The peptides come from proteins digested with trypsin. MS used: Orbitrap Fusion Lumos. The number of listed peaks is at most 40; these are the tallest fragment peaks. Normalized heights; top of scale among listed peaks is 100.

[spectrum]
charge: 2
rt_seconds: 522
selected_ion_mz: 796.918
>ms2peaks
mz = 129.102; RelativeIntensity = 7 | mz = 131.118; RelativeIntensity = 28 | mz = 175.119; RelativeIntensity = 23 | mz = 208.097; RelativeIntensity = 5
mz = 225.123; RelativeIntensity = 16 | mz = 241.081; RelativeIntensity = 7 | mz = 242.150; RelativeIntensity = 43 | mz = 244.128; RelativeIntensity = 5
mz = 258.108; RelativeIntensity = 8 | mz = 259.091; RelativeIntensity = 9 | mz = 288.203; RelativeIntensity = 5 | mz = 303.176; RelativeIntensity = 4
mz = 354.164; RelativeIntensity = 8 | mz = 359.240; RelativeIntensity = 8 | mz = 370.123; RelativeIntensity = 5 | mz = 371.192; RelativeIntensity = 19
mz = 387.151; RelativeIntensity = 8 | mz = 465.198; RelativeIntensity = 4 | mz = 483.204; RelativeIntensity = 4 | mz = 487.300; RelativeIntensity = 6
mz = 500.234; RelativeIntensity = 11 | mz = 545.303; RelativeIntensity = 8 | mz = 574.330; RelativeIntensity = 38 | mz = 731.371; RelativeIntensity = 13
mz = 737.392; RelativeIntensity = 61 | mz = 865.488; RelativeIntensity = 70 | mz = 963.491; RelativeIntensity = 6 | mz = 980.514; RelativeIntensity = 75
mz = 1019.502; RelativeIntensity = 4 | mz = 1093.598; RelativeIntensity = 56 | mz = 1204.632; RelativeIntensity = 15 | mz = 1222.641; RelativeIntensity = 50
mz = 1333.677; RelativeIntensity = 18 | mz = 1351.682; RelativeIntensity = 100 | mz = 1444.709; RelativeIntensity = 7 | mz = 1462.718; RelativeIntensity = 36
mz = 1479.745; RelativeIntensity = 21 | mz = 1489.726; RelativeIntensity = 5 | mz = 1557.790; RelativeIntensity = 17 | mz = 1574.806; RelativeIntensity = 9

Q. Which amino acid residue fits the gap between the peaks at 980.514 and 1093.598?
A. A residue mass of 113.084, that of leucine or isoleucine (L/I), matches the observed gap of 113.084.

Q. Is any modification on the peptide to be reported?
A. The answer is no.

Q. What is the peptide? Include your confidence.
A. LQEELDKYSQALR
Confidence in the match: confident, 99%

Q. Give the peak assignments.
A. 175.12 is y_1 | 288.20 is y_2 | 359.24 is y_3 | 487.30 is y_4 | 574.33 is y_5 | 737.39 is y_6 | 865.49 is y_7 | 980.51 is y_8 | 1093.60 is y_9 | 1222.64 is y_10 | 1351.68 is y_11 | 1479.75 is y_12 | 242.15 is b_2 | 371.19 is b_3 | 500.23 is b_4 | 1019.50 is b_8 | 963.49 is y_8-NH3 | 1204.63 is y_10-H2O | 1333.68 is y_11-H2O | 1462.72 is y_12-NH3 | 731.37 is y_12-H2O(2+) | 225.12 is b_2-NH3 | 354.16 is b_3-NH3 | 483.20 is b_4-NH3 | 241.08 is internal-EE-H2O | 244.13 is internal-DK | 258.11 is internal-QE | 259.09 is internal-EE | 387.15 is internal-QEE

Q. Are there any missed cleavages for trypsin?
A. The count is 1, after K7.

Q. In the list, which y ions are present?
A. y1, y2, y3, y4, y5, y6, y7, y8, y9, y10, y11 and y12.